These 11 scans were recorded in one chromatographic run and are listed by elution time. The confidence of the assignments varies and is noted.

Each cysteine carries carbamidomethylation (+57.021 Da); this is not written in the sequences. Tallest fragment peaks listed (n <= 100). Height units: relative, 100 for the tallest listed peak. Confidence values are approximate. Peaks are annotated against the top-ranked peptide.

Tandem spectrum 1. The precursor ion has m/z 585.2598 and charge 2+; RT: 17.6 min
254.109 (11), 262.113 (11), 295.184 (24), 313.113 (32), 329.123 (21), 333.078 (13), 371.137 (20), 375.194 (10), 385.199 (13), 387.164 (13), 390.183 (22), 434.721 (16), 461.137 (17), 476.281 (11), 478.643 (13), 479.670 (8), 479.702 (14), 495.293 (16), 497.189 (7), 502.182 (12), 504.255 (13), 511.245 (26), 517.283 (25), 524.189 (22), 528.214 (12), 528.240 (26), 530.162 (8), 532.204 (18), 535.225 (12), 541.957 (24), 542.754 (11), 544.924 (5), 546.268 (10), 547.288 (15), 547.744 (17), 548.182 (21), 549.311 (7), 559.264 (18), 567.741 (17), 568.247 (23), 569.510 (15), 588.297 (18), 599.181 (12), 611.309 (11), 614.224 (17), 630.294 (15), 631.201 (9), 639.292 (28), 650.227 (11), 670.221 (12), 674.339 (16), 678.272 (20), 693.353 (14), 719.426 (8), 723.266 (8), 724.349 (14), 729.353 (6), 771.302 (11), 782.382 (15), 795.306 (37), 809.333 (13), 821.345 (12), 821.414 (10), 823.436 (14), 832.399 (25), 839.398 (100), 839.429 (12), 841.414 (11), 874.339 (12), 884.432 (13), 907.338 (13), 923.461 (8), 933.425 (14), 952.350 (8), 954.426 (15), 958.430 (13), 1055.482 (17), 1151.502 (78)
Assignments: 839.398 (y7), 313.113 (b4-H2O), 528.240 (y9++), 548.182 (b6), 1055.482 (y9), 547.744 (y10-H2O++), 782.382 (y6), 954.426 (y8), 476.281 (y4-H2O), 771.302 (b8-H2O), 530.162 (b6-H2O)
Proposed sequence: GGTDGCQLSFK
Match confidence: likely
Measured neutral mass: 1168.505 Da

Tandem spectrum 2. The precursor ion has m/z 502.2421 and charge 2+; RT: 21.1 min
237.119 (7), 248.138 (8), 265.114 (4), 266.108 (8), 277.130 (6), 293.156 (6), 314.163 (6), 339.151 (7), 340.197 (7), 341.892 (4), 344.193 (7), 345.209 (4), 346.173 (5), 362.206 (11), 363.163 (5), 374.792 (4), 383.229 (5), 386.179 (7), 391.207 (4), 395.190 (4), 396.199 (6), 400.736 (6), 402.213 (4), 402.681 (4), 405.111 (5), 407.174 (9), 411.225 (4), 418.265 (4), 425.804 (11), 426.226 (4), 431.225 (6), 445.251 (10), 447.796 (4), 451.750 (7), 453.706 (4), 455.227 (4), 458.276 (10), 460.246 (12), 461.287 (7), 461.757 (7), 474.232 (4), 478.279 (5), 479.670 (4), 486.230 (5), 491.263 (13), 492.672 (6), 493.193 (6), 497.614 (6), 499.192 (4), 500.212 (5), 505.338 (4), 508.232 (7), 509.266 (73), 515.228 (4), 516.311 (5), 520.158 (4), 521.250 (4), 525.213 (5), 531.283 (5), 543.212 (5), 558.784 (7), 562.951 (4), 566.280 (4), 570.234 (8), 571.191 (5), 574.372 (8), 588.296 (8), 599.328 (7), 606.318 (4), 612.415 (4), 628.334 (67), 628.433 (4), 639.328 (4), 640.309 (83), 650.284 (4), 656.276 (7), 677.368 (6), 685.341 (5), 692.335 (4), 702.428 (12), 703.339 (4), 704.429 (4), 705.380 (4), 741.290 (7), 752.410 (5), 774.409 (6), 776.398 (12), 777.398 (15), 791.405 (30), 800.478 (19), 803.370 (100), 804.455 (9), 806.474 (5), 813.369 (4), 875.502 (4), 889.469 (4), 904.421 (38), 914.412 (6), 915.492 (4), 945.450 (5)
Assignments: no ion series assigned
Proposed sequence: not identified
Measured neutral mass: 1002.470 Da

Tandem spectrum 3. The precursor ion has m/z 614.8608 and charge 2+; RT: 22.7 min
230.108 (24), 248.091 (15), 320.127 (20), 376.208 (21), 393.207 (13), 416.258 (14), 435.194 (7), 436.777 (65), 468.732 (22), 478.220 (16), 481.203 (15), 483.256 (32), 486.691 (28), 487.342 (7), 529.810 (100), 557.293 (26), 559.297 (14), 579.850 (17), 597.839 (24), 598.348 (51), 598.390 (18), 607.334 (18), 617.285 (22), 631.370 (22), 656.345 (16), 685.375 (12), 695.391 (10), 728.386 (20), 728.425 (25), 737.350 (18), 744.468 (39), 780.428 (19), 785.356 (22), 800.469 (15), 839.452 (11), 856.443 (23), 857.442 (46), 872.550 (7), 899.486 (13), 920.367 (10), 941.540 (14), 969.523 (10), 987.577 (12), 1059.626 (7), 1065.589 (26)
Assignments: 529.810 (y10++), 436.777 (y8++), 598.348 (b6), 744.468 (y7), 1065.589 (b11-NH3), 856.443 (b9), 631.370 (y6), 685.375 (b7), 987.577 (y9), 969.523 (b10), 872.550 (y8)
Proposed sequence: AVADKISGNIIK
Match confidence: very likely
Elemental formula: C54H97N15O17
Error: -9.5 ppm
Measured neutral mass: 1227.707 Da

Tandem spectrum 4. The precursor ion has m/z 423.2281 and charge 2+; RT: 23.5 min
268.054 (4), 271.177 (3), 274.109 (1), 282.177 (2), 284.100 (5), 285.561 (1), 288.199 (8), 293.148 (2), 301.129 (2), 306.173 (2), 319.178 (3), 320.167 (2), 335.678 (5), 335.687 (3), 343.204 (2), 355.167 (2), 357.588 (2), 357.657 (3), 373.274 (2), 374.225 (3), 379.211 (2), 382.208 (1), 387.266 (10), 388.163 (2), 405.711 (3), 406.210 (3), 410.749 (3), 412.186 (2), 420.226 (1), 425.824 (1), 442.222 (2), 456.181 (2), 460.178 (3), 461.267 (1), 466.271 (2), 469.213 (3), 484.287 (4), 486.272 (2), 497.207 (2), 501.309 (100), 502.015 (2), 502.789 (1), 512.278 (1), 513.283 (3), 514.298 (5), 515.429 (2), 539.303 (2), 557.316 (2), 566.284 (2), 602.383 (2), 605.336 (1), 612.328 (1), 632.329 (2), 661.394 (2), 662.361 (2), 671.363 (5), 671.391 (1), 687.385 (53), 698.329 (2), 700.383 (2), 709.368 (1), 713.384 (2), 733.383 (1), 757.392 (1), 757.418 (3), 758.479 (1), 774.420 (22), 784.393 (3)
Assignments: 501.309 (y4), 687.385 (y5), 774.420 (y6), 387.266 (y3), 288.199 (y2), 484.287 (y4-NH3), 271.177 (y2-NH3), 335.687 (y5-NH3++), 757.392 (y6-NH3)
Proposed sequence: ASWNVIR
Match confidence: near certain
Elemental formula: C38H60N12O10
Error: -16.4 ppm
Measured neutral mass: 844.442 Da

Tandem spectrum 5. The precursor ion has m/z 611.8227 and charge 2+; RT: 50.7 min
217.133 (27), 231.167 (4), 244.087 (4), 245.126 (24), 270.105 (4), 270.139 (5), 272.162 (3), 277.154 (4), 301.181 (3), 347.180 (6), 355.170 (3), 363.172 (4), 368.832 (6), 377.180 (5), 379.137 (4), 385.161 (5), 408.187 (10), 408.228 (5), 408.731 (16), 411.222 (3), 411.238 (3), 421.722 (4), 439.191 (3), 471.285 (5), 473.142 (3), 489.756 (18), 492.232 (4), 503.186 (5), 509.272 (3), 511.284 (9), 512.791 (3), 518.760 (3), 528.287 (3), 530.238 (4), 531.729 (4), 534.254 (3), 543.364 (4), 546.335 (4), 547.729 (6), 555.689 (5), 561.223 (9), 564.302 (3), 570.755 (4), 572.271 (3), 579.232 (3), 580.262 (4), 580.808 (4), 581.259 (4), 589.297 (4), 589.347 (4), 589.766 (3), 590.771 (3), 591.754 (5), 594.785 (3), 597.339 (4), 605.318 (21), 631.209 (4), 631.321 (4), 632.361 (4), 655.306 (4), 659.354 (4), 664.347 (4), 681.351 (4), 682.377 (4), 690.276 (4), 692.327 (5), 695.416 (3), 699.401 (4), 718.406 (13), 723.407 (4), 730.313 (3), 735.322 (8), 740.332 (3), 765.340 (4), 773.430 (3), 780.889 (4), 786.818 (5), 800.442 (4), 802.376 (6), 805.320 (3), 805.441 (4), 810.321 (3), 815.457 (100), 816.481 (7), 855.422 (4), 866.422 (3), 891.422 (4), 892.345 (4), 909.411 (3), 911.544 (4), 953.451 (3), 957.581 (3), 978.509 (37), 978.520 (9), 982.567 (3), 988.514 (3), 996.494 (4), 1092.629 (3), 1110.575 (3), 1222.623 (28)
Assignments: no ion series assigned
Proposed sequence: none found
Measured neutral mass: 1221.631 Da

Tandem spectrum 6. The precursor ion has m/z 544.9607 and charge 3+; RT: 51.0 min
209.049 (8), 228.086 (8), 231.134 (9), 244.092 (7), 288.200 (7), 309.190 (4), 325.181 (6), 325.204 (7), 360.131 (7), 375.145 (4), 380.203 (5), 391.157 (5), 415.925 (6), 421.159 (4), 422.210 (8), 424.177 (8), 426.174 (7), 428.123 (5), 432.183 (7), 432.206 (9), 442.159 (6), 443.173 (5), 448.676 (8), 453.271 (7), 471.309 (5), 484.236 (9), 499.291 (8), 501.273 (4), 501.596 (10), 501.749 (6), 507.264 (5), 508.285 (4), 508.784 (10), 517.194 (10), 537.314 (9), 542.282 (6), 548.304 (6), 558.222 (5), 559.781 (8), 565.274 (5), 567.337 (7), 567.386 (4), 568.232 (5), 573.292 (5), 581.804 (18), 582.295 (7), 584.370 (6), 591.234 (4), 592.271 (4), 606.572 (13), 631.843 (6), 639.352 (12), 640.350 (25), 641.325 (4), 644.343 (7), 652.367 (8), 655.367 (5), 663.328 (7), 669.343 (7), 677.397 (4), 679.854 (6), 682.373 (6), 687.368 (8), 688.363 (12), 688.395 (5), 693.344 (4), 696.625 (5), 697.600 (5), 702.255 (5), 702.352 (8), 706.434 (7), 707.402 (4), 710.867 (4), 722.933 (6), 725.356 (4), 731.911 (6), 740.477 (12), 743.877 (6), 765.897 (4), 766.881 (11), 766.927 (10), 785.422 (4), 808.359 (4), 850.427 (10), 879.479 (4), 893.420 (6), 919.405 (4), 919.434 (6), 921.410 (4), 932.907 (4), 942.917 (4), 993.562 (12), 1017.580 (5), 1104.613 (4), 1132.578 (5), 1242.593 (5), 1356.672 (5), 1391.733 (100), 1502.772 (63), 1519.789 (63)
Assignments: no ion series assigned
Proposed sequence: no confident match
Measured neutral mass: 1631.860 Da

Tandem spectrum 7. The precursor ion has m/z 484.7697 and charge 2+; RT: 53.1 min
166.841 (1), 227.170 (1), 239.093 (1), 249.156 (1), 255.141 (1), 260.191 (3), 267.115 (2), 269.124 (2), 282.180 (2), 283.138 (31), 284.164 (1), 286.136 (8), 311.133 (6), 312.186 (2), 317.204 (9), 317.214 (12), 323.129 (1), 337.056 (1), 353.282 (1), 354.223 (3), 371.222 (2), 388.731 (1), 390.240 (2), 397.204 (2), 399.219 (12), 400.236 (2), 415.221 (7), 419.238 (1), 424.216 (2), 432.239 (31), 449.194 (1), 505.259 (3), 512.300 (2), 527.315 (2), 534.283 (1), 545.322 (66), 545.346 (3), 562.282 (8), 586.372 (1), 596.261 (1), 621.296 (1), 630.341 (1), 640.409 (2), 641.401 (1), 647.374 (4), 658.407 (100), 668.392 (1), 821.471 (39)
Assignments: no ion series assigned
Proposed sequence: no reliable match
Measured neutral mass: 967.525 Da

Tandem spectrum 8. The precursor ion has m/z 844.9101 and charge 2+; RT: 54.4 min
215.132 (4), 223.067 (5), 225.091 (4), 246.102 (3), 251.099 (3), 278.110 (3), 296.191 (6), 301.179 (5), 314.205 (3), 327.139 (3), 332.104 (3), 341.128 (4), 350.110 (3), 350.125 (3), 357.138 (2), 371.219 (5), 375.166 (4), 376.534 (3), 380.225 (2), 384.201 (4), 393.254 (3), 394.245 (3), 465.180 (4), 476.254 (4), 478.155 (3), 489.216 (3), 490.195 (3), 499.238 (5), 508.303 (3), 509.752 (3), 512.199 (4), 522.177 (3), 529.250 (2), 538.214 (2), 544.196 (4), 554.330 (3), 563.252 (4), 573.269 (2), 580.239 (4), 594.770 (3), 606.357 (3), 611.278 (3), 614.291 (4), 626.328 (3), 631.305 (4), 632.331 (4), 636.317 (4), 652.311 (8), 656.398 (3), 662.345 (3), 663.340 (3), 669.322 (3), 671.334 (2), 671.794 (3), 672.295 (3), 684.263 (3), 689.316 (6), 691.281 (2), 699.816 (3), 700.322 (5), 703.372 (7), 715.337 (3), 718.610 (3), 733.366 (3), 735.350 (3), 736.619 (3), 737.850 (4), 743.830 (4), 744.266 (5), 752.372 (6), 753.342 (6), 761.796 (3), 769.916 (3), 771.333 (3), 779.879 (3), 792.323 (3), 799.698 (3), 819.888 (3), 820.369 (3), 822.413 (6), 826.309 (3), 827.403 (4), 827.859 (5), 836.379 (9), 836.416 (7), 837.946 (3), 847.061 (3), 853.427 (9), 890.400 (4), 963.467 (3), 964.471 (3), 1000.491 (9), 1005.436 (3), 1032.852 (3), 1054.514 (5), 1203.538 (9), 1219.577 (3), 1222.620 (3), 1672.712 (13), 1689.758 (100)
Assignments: no ion series assigned
Proposed sequence: no peptide assigned
Measured neutral mass: 1687.806 Da

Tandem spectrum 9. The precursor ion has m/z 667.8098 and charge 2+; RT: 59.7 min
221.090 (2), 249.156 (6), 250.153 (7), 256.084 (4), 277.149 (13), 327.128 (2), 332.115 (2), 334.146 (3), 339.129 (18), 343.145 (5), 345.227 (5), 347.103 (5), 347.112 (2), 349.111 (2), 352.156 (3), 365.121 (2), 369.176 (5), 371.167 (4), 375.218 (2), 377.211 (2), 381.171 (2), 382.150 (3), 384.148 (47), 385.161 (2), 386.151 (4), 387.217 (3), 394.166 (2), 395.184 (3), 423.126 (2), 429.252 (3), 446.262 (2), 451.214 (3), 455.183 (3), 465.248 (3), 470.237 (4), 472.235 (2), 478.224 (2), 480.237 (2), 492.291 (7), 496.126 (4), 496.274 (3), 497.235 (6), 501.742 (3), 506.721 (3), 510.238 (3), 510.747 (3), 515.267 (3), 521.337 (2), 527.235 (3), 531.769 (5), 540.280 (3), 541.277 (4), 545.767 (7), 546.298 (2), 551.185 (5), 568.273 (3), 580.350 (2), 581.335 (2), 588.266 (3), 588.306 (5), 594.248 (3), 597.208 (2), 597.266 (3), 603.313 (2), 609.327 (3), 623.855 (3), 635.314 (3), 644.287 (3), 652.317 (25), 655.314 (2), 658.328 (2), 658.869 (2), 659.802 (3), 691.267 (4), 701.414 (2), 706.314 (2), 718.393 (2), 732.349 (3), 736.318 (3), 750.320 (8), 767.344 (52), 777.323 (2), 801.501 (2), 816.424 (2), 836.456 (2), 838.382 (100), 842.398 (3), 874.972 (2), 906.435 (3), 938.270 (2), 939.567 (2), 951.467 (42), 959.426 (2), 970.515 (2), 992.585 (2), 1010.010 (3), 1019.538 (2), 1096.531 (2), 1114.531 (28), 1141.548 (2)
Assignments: no ion series assigned
Proposed sequence: unassigned
Measured neutral mass: 1333.605 Da

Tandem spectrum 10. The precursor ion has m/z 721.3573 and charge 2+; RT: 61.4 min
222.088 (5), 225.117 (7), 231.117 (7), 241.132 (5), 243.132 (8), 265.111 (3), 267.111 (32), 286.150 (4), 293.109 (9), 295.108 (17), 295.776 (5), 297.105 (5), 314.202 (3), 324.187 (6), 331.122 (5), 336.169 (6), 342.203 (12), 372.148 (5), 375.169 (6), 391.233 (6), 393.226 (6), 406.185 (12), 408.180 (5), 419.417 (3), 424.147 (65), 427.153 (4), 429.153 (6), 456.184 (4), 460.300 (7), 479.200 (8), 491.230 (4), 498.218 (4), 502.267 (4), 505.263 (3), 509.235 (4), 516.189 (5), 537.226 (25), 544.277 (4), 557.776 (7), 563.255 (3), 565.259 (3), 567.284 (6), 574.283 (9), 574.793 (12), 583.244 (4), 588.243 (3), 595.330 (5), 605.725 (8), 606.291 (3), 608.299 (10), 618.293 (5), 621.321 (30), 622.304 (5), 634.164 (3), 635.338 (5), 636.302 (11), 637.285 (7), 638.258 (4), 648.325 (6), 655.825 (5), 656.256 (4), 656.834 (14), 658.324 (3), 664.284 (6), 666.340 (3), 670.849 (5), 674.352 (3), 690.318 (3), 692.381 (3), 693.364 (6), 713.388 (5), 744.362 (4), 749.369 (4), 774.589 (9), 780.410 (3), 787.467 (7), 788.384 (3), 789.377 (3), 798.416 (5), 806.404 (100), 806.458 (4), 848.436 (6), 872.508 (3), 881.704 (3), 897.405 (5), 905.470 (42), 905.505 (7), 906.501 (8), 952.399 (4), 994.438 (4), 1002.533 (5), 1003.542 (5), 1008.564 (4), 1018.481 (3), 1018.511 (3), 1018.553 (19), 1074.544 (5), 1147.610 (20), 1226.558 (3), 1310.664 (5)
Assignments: 806.404 (y6), 424.147 (b3), 905.470 (y7), 267.111 (a2), 537.226 (b4), 1018.553 (y8), 295.108 (b2), 636.302 (b5), 608.299 (a5), 618.293 (b5-H2O), 655.825 (y10++), 1310.664 (y10), 509.235 (a4), 789.377 (y6-NH3), 505.263 (internal YEIV)
Proposed sequence: MYEIVKENPYR
Match confidence: long shot
Competing matches: MYEVIKENPYR, long shot
Measured neutral mass: 1440.700 Da

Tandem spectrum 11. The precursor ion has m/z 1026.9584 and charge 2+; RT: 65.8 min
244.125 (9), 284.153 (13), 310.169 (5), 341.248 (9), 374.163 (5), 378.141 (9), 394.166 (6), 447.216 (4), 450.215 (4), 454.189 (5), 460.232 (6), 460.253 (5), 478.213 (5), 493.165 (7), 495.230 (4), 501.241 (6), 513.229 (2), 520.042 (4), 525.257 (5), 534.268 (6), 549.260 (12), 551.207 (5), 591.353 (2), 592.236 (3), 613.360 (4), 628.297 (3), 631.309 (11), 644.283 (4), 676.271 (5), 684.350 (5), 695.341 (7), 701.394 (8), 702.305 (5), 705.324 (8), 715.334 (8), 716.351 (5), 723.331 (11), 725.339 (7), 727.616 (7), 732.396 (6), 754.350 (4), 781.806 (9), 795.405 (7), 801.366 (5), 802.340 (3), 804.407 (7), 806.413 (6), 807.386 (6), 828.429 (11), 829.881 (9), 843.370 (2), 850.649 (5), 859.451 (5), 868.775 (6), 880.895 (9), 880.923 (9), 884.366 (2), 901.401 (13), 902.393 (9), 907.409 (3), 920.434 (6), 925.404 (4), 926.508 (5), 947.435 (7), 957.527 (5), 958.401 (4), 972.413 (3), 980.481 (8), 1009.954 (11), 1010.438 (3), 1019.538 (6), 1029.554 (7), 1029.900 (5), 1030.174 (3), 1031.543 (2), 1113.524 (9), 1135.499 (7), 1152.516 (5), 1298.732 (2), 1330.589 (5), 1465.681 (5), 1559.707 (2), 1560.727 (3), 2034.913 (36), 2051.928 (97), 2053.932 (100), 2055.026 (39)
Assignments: 901.401 (y8), 723.331 (b6), 378.141 (b3-H2O), 705.324 (b6-H2O), 715.334 (y6), 695.341 (a6), 1135.499 (b10-NH3), 1330.589 (y12), 1152.516 (b10), 310.169 (y2), 495.230 (b4), 628.297 (y5), 592.236 (b5-H2O), 884.366 (y8-NH3)
Proposed sequence: MYTVDLNSDLGESFGNYK
Match confidence: likely
Measured neutral mass: 2051.902 Da

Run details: The peptides result from digestion with trypsin.